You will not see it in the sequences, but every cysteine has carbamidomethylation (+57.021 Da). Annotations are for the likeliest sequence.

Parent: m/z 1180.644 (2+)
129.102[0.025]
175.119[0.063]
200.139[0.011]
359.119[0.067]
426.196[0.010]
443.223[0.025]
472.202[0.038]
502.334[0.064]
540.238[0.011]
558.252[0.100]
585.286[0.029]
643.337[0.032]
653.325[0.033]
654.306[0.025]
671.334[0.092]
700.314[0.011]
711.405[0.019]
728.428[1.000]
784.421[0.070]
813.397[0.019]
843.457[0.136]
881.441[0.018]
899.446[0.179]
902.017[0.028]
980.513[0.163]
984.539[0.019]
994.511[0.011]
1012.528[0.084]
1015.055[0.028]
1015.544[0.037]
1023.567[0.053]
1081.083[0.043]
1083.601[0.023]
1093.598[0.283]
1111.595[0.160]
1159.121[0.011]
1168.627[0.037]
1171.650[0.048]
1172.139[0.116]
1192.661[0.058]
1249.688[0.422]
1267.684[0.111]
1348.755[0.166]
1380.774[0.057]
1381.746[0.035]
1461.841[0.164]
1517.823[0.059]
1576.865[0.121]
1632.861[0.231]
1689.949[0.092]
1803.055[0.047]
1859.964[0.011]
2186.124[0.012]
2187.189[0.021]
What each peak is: y1 (175.12), y4 (502.33), y6 (728.43), y7 (843.46), y8 (980.51), y9 (1093.60), y10 (1192.66), y11 (1249.69), y12 (1348.76), y13 (1461.84), y14 (1576.87), y15 (1689.95), y16++ (902.02), y18++ (1023.57), y19++ (1081.08), b2 (200.14), b4 (443.22), b5 (558.25), b6 (671.33), b7 (784.42), b8 (899.45), b9 (1012.53), b10 (1111.60), b11 (1168.63), b12 (1267.68), b13 (1380.77), b14 (1517.82), b15 (1632.86), y6-NH3 (711.41), y18-NH3++ (1015.06), b4-NH3 (426.20), b5-H2O (540.24), b6-H2O (653.33), b6-NH3 (654.31), b8-H2O (881.44), b9-H2O (994.51), a6 (643.34), a9 (984.54), a10 (1083.60), precursor-H2O++ (1171.65), precursor-NH3++ (1172.14), int DQD (359.12), int DQDI (472.20)
Potential peptides:
#1 AKDQDILDLVGVLHDPETLLR	firm, 99%
Mods: none
Molecular formula: C104H174N28O34
Matched intensity: 95%
From protein: Porphobilinogen deaminase (HMBS, P08397)
Organism: Homo sapiens

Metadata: Organism of origin: Homo sapiens. Proteolysis was carried out with trypsin. Which fragmentation method? HCD.